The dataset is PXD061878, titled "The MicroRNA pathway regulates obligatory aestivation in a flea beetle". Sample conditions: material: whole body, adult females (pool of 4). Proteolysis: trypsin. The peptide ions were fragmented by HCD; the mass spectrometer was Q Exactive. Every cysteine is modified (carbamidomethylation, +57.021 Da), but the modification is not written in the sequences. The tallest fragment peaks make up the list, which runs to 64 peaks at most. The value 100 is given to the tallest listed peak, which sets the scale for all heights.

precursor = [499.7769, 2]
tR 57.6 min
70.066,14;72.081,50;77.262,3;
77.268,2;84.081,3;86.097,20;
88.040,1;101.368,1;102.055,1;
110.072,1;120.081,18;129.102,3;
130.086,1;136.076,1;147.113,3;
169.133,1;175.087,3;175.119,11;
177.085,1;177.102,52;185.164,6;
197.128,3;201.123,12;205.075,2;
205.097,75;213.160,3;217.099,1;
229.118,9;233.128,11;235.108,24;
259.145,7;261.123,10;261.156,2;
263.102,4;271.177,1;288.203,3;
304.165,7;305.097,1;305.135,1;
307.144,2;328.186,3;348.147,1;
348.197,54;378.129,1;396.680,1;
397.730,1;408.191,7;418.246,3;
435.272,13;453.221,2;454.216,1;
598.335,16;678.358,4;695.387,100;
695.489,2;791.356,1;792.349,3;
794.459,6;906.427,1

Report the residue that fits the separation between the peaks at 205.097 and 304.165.
The step is 99.068; valine (V) has residue mass 99.068 and matches it.

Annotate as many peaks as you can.
695.387  y(5)
205.097  b(2)
348.197  y(5)^2
177.102  a(2)
72.081  imm. V
86.097  imm. L/I
120.081  imm. F
598.335  y(4)
70.066  imm. P
435.272  y(3)
233.128  internal PY-CO
175.119  y(1)
261.123  internal PY
304.165  b(3)
408.191  internal PYF
794.459  y(6)
678.358  y(5)-NH3
418.246  y(3)-NH3
288.203  y(2)
197.128  internal VP
136.076  imm. Y
271.177  y(2)-NH3
397.730  y(6)^2
169.133  internal VP-CO

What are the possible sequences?
GFVPYFLR (0.99)

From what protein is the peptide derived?
Mitochondrial 2-oxoglutarate/malate carrier protein (PSYICH_LOCUS2028, A0A9P0CAR4), residues 269 to 276.

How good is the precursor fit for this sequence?
+0.7 ppm, based on a calculated m/z of 499.7765.

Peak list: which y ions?
y1, y2, y3, y4, y5 and y6.

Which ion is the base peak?
m/z 695.387 = y(5); the last 5 residues (PYFLR), charge 1+.